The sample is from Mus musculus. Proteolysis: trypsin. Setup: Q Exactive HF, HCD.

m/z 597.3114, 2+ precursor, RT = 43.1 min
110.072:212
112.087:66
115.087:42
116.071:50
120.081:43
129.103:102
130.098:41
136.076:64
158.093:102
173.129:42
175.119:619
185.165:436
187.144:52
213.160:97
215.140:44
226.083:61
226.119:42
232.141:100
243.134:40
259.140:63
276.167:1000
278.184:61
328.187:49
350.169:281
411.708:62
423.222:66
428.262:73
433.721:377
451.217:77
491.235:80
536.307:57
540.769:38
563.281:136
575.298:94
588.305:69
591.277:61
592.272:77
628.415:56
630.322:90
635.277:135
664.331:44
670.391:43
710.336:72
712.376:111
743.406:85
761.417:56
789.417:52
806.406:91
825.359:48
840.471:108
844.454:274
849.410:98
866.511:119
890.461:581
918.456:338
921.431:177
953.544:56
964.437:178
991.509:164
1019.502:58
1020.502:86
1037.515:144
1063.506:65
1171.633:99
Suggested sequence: LVDTLPQETR plus a sodium ion in place of a proton (+21.982 Da), site not determined (confidence 0.90)
Organism: Mus musculus; Observed mass: 1192.608 Da
Annotated peaks: imm(R-NH3) 112.087, y1-NH3 158.093, y1 175.119, a2 185.165, int TL-CO 187.144, b2 213.160, int TL 215.140, int PQ 226.119, y2-NH3 259.140, y2 276.167, b3 350.169, a4 423.222, b4 451.217, y8(2+) 491.235, y9(2+) 540.769, p-H2O(2+) 588.305, y5 630.322, y6 743.406, a7 761.417, b7 789.417, y7 844.454, a8 890.461, b8 918.456, y8-NH3 964.437, a9 991.509, b9 1019.502, y9-NH3 1063.506